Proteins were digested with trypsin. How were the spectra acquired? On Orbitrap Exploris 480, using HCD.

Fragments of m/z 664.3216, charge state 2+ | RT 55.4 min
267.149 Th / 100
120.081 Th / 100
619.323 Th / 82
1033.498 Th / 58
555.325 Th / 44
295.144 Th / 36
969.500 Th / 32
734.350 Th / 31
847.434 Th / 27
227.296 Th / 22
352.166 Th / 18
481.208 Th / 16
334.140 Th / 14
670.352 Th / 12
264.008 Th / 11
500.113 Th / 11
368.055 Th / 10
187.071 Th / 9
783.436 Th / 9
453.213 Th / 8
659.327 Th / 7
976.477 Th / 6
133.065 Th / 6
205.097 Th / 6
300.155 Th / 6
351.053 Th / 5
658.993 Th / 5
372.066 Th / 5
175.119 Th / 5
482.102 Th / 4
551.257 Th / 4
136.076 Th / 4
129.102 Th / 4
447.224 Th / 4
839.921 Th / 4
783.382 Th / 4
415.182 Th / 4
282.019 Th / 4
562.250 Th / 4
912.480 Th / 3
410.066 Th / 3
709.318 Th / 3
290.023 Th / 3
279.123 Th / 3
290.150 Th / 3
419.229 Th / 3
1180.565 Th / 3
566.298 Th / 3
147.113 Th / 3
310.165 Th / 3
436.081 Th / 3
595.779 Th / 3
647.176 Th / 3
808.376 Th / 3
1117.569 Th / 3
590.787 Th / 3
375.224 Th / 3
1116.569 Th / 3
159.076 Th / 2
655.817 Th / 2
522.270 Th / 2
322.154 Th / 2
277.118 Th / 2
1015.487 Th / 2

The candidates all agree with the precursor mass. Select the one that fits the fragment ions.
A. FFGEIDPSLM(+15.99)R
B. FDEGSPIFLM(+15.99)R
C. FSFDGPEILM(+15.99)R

FFGEIDPSLM(+15.99)R, choice A.

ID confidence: very high
What each peak is:
F immonium	120.08
internal GE-CO	159.08
y1+	175.12
internal GE	187.07
internal FG	205.10
a2+	267.15
b2+	295.14
internal GEI	300.16
y5++	310.17
y2+	322.15
internal FGE	334.14
b3+	352.17
internal GEID	415.18
internal FGEI	447.22
a4+	453.21
b4+	481.21
y4+	522.27
y5-CH4SO+	555.33
y10++	590.79
y5+	619.32
y6-CH4SO+	670.35
b6+	709.32
y6+	734.35
y7-CH4SO+	783.44
y7+	847.43
y8-CH4SO+	912.48
y9-CH4SO+	969.50
y8+	976.48
y9-H2O+	1015.49
y9+	1033.50
y10-CH4SO+	1116.57
y10-CH4SO+ iso1	1117.57
y10+	1180.57